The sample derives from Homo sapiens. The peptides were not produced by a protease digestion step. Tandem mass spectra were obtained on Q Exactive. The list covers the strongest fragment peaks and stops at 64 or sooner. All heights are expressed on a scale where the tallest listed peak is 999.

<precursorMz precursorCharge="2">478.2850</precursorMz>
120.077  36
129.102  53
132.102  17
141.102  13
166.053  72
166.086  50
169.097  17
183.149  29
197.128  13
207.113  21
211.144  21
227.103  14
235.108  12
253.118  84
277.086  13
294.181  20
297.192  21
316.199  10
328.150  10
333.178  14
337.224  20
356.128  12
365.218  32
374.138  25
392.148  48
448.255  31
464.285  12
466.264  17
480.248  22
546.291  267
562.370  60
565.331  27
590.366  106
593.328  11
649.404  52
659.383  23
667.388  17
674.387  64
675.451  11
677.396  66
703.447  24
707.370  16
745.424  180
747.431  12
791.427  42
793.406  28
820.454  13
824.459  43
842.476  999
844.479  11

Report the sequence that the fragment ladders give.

At charge 2+, a precursor m/z of 478.2850 gives a neutral mass of 954.555 Da.

y-ion ladder, read starting at the C-terminus, from H2O plus a proton (19.018):
y1 166.086: +147.068 = F
y2 253.118: +87.032 = S
y? 546.291: +293.173 = a gap, perhaps H + R
y? 674.387: +128.096 = K
y? 745.424: +71.037 = A
y? 842.476: +97.052 = P
End of the y ladder to MH+: 113.09 = L/I

With a proton (1.007) as the starting point, the b ladder from the N-terminus reads:
b2 211.144: +210.137 = a gap, perhaps L/I + P
b? 703.447: +492.303 = a gap, left open
MH+ less water exceeds the last b ion by 234.11, corresponding to a gap, perhaps A + Y, or F + S, or H + P

Putting the steps together: LPAK(293.173 Da)SF. This is not a full sequence. Mass does not tell L from I, so L stands for either.

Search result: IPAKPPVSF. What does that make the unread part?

The gap of 293.173 is PPV, calculated 293.174.
Total: 954.554 Da calculated, 954.555 Da from the precursor.

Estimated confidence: 99%
Fragment ions:
- 141.102: int. PA-CO
- 166.086: y(1)
- 169.097: int. PA
- 183.149: a(2)
- 197.128: b(4)-NH3++
- 211.144: b(2)
- 235.108: y(2)-H2O
- 253.118: y(2)
- 294.181: b(6)-NH3++
- 297.192: int. PAK
- 546.291: y(5)
- 590.366: int. PAKPPV
- 674.387: y(6)
- 675.451: a(7)
- 703.447: b(7)
- 745.424: y(7)
- 824.459: y(8)-H2O
- 842.476: y(8)
Probable co-eluting peptide: VPGPLTPEM[+15.9949] [z=2] - y(1) 166.053, y(3) 392.148, b(5) 464.285, b(6) 565.331, b(8) 791.427